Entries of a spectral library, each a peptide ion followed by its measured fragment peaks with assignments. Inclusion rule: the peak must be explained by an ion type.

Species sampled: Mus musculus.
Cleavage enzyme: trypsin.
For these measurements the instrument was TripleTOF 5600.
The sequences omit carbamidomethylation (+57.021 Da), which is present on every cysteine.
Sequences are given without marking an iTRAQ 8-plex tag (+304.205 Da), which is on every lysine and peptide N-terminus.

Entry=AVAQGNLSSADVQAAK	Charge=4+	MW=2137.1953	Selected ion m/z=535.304
958.5690 / 53 b7
845.4824 / 260 b6
731.4348 / 96 b5
721.4457 / 60 y4
704.3856 / 999 y11^2
674.4083 / 143 b4
593.3915 / 209 y3
546.3562 / 41 b3
522.3550 / 186 y2
475.3156 / 672 b2
451.3139 / 621 y1
447.3174 / 102 a2
376.2455 / 800 b1
361.1344 / 71 int(SSAD)
348.2494 / 60 a1
274.1021 / 91 int(SAD)
END
Match probability: 99%

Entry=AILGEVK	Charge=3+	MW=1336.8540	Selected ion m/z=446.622
849.5228 / 16 y5
788.4749 / 114 b5
760.4816 / 36 a5
736.4439 / 82 y4
718.4355 / 11 y4-H2O
679.4246 / 18 y3
661.4161 / 12 y3-H2O
659.4337 / 130 b4
602.4135 / 117 b3
574.4180 / 19 a3
550.3818 / 149 y2
489.3303 / 544 b2
461.3360 / 143 a2
451.3150 / 418 y1
376.2472 / 999 b1
348.2531 / 78 a1
305.2112 / 120 intact tag
187.0712 / 78 int(GE)
171.1125 / 34 int(LG)
159.0764 / 36 int(GE-CO)
102.0556 / 45 imm(E)
END
Match probability: 99%